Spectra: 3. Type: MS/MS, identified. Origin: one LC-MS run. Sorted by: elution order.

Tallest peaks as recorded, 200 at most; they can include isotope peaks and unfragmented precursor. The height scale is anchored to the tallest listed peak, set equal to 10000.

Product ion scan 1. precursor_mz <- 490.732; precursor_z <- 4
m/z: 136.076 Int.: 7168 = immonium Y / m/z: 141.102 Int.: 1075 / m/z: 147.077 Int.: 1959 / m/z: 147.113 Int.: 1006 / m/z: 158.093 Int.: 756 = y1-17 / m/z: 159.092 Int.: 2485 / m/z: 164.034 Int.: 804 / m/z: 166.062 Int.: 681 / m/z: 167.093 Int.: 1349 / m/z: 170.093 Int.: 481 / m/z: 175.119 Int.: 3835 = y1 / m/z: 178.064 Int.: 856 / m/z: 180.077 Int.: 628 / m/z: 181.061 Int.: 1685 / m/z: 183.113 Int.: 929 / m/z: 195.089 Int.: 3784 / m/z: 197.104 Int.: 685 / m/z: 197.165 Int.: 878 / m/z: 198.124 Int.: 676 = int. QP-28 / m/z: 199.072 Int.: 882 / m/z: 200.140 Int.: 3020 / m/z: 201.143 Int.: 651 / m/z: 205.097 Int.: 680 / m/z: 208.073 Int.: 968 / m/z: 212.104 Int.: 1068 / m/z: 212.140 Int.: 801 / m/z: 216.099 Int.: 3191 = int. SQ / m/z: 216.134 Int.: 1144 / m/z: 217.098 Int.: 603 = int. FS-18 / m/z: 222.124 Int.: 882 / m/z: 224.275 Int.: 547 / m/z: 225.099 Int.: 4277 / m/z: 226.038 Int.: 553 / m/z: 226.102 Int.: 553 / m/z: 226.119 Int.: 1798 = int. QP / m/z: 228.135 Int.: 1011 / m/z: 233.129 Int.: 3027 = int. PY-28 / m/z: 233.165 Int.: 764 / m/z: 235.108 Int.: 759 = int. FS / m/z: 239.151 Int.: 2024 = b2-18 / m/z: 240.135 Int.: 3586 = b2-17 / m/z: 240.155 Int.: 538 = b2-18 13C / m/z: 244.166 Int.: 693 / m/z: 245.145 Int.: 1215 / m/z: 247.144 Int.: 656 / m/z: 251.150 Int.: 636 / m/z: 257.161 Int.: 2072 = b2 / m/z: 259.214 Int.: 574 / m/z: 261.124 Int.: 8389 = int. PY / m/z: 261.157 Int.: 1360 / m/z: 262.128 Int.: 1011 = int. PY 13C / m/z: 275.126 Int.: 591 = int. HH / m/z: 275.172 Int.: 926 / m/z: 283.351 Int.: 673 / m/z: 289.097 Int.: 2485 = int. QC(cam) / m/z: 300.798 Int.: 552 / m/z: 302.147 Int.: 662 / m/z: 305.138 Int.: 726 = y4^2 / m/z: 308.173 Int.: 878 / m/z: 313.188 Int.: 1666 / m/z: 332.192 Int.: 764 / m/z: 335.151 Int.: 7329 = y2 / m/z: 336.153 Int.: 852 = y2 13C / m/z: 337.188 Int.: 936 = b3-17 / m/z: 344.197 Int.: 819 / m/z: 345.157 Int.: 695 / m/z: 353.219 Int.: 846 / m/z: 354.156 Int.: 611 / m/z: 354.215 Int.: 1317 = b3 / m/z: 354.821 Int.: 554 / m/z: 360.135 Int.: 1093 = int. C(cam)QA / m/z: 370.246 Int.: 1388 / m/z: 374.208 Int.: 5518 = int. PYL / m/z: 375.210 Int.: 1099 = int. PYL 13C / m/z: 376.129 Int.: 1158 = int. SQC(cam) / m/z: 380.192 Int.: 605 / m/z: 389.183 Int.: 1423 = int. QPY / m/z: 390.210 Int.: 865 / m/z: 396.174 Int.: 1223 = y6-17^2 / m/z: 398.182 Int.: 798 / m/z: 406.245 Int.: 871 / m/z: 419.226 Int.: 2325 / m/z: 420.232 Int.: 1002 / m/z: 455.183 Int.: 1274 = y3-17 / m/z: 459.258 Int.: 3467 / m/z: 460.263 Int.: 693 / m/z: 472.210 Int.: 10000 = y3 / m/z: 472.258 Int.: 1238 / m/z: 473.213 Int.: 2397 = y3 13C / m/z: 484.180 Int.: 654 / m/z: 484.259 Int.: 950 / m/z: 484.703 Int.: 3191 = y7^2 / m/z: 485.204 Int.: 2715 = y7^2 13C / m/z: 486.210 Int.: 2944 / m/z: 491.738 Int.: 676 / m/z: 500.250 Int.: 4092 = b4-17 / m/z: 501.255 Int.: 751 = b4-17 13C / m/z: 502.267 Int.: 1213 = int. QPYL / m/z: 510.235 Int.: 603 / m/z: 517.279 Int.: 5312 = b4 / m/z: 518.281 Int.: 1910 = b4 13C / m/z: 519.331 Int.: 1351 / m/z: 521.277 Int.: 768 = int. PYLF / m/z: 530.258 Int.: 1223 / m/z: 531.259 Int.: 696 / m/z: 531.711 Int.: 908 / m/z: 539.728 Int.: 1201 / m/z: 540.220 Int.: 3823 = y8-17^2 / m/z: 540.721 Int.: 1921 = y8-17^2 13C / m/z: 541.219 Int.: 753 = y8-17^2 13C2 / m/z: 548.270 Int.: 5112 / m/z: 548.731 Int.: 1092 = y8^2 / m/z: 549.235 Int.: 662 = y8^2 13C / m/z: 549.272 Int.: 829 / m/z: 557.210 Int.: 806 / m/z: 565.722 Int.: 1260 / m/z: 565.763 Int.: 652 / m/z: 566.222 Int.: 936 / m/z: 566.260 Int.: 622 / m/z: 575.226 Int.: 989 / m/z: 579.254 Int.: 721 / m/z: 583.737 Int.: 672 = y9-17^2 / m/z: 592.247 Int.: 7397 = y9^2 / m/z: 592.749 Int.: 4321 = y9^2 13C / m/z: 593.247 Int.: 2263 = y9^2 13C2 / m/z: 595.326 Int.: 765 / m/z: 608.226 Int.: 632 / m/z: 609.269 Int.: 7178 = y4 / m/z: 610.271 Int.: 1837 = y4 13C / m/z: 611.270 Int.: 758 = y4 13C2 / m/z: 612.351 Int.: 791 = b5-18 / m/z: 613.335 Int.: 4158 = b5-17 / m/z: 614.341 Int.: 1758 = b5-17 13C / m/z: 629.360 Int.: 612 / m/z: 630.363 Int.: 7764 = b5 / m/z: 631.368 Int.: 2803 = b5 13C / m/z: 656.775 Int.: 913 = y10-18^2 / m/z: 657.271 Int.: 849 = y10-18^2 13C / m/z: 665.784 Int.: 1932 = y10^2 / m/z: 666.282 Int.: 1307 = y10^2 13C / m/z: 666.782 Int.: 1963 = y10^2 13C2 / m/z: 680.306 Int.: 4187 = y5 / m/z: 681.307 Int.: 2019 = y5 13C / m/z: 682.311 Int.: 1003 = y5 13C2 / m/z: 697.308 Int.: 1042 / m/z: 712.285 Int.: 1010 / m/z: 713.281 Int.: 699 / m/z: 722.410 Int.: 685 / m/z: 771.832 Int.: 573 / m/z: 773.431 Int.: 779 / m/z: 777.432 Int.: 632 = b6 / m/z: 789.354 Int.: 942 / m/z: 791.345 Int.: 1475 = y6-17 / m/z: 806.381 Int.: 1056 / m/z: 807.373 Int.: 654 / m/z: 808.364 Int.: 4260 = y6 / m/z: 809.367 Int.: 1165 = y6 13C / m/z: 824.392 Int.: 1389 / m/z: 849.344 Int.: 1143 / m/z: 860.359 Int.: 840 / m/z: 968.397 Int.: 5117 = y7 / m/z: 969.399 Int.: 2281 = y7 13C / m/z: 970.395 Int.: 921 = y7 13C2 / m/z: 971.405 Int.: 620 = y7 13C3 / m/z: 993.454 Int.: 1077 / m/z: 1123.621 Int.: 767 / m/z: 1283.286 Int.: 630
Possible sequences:
  KQPYLFSQC(cam)QAHHC(cam)R (confidence 0.99)
PTMs: carbamidomethylation on C9 and carbamidomethylation on C14 | Protein match: Leukotriene A(4) hydrolase (lta4h, A0A8P4G1J4) | Location: 125-139
Further peaks fit a co-eluting peptide: NIIHGSDSVESANK/3 at m/z 490.91, with 147.113 is y1 | 228.135 is b2 | 261.157 is y2 | 332.192 is y3 | 419.226 is y4 | 548.270 is y5 | 824.392 is b8 | 993.454 is y10

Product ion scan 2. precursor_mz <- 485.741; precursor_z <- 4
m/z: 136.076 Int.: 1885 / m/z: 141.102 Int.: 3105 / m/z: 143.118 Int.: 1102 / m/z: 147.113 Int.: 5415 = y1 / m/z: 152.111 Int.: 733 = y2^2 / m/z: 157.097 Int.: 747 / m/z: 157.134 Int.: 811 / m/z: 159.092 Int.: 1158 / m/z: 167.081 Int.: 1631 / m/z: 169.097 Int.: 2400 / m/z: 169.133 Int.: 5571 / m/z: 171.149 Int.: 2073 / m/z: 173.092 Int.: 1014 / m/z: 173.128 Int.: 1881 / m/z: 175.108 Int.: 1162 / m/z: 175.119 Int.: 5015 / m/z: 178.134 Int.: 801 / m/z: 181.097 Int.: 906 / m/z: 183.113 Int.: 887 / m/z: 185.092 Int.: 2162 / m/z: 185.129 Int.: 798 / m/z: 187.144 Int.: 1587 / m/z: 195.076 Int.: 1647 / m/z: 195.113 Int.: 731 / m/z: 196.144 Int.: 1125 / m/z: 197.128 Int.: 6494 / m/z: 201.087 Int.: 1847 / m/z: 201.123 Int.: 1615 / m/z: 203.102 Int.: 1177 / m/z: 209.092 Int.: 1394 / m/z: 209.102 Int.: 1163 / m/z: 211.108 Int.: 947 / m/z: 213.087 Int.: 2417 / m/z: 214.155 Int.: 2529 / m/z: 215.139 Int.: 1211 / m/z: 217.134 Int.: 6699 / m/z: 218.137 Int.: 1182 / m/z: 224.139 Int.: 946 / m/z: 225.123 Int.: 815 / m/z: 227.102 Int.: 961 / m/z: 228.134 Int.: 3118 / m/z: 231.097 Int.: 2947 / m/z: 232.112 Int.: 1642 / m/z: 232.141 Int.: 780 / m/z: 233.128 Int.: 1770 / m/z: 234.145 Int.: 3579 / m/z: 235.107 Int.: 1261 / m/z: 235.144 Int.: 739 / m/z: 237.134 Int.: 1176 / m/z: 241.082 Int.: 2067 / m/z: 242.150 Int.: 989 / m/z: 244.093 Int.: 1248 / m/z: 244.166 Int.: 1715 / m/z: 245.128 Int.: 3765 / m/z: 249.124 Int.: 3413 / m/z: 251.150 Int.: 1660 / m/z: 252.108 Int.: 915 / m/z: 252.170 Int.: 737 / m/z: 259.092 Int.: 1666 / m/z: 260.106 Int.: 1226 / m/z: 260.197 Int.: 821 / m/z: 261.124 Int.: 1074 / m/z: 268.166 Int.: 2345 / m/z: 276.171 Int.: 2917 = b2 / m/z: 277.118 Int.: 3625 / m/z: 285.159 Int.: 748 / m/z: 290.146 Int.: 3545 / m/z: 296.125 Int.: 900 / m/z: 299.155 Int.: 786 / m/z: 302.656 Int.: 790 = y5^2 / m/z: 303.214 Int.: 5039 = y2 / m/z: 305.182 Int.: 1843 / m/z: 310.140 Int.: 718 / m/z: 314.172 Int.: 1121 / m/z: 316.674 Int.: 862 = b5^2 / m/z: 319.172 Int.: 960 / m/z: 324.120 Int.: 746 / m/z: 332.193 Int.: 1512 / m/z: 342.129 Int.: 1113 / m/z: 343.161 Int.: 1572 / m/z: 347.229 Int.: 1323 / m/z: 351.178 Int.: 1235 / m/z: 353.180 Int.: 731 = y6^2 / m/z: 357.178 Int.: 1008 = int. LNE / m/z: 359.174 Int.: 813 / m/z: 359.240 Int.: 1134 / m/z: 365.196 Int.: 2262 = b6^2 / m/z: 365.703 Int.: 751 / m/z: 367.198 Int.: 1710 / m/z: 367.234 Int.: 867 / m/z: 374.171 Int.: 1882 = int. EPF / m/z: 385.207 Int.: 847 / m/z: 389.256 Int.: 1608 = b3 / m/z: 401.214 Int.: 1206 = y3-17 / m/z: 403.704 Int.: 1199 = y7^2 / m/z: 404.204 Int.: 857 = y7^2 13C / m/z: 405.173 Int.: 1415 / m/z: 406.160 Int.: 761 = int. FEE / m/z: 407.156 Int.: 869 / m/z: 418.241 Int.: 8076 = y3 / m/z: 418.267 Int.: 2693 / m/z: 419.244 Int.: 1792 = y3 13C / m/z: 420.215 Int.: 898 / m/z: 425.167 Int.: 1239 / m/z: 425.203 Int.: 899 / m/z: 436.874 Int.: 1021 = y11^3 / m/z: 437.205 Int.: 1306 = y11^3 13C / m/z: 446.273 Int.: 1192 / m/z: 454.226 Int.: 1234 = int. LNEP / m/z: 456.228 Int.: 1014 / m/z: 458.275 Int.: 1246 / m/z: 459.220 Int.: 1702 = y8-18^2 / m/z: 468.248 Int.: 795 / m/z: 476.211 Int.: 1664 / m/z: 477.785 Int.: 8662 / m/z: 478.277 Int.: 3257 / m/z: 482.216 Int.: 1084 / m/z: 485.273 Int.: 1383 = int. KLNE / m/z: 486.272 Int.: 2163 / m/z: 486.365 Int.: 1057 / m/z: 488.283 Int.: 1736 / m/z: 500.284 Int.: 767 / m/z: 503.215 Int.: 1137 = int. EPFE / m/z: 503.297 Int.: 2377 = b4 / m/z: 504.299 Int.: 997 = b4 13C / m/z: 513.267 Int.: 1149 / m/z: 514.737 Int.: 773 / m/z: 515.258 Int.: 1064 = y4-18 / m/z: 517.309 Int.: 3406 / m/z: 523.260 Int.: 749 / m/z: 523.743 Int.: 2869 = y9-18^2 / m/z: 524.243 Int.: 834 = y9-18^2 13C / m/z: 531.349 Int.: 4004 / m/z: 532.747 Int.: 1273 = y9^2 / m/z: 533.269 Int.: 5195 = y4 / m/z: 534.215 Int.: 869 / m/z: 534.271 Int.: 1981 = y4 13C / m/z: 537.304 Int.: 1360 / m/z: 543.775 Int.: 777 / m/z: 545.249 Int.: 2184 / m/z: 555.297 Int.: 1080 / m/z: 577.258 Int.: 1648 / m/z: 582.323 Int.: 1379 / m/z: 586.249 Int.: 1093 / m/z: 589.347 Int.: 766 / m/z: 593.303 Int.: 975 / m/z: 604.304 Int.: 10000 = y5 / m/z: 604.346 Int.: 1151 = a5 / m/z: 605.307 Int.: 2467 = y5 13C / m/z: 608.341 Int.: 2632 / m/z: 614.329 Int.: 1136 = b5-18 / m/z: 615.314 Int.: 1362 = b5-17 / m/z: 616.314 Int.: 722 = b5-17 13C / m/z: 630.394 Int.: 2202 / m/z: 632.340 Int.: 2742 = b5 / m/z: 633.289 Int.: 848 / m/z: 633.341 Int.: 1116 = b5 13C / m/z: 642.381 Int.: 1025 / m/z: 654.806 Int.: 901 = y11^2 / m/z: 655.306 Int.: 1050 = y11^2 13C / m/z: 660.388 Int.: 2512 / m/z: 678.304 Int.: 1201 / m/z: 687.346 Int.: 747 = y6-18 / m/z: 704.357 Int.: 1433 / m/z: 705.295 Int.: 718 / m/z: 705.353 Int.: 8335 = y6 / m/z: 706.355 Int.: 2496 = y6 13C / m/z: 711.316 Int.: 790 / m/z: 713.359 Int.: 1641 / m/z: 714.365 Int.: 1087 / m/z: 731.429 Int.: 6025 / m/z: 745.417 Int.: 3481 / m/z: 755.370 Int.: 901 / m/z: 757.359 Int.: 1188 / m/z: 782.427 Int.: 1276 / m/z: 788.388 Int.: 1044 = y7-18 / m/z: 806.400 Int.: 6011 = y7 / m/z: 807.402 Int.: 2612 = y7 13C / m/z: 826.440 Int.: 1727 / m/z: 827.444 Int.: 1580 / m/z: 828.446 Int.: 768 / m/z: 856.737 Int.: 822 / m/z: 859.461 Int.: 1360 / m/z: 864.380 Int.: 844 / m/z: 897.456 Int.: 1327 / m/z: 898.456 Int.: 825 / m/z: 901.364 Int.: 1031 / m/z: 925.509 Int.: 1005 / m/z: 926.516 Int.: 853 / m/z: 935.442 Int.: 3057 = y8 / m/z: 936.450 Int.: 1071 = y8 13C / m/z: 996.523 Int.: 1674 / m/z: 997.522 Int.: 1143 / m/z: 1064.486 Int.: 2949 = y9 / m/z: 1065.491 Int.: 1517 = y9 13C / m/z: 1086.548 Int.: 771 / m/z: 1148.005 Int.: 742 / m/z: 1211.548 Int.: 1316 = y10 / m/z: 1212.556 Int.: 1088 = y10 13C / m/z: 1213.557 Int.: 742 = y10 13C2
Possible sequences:
  FKLNEPFEETTADDRK (confidence 0.99)
PTMs: none | Protein match: Cellular retinoic acid-binding protein 1 (A0A8C4HPY6) | Location: 140-155

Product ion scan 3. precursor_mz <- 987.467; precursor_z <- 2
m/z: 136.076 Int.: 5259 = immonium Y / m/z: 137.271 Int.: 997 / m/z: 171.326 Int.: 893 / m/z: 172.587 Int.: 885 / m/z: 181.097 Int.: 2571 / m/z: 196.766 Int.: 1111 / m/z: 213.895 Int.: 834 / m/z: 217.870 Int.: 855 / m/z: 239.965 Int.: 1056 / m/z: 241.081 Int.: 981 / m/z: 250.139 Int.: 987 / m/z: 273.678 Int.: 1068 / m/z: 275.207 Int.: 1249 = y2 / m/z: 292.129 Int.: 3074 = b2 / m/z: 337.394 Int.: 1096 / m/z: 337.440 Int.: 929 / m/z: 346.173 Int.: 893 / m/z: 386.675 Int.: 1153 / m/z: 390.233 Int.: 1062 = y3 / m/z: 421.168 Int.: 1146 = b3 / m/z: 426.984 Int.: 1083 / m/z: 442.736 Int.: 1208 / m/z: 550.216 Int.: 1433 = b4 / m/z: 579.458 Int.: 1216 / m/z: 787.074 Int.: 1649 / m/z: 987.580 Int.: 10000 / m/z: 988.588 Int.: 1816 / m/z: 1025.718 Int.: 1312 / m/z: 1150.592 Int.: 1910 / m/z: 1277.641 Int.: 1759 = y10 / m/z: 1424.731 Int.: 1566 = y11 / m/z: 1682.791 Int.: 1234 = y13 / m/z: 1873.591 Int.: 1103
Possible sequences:
  YQEEFQNFQQELDKK (confidence 0.90)
PTMs: none | Protein match: Lectin, mannose-binding, 1 (lman1, A0A8C4H2J1) | Location: 285-299

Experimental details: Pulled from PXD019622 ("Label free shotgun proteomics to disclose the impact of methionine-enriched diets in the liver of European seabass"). Sampled organism(s): Dicentrarchus labrax. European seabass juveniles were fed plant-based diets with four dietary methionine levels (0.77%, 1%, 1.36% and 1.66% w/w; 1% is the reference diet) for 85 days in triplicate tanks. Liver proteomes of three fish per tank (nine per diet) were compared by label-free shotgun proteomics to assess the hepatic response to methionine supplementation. Recorded for this sample: material: liver; time: 85 days of feeding. Digestion protease: trypsin. The instrument was Q Exactive.